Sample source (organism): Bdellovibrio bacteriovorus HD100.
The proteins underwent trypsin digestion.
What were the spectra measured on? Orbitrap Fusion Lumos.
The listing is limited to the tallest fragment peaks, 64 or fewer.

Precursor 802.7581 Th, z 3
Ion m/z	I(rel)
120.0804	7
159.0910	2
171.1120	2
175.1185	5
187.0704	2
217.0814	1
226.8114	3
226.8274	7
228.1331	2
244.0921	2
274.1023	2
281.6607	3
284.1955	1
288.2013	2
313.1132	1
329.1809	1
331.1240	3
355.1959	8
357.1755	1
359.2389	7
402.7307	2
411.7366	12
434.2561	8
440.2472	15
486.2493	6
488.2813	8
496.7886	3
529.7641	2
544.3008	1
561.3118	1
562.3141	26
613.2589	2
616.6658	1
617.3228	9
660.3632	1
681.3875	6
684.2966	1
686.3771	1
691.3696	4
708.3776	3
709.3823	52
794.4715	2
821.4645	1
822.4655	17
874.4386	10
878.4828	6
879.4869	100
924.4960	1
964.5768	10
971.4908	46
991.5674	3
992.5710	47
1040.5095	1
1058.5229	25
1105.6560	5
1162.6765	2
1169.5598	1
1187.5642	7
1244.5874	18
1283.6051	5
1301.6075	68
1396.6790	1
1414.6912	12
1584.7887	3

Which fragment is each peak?
175.12 → y1+
288.20 → y2+
359.24 → y3+
488.28 → y4+
617.32 → y5+
874.44 → y7+
971.49 → y8+
486.25 → y8++
1058.52 → y9+
529.76 → y9++
1187.56 → y10+
1244.59 → y11+
1301.61 → y12+
1414.69 → y13+
1584.79 → y15+
434.26 → b1+
562.31 → b2+
709.38 → b3+
822.47 → b4+
879.49 → b5+
992.57 → b6+
1105.66 → b7+
1162.68 → b8+
1040.51 → y9-H2O+
1169.56 → y10-H2O+
1283.61 → y12-H2O+
1396.68 → y13-H2O+
544.30 → b2-H2O+
691.37 → b3-H2O+
681.39 → a3+
794.47 → a4+
964.58 → a6+
171.11 → internal-LG
187.07 → internal-GE
217.08 → internal-ES
228.13 → internal-IGG
244.09 → internal-GGE
274.10 → internal-GES
284.20 → internal-LGL
331.12 → internal-GGES
357.18 → internal-IGGE
613.26 → internal-PAWEE
684.30 → internal-PAWEEA
120.08 → imm(F)
159.09 → imm(W)

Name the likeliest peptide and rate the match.
(+304.21)-EQFLGLIGGESPAWEEALR - 0.99

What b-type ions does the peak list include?
b1, b2, b3, b4, b5, b6, b7 and b8.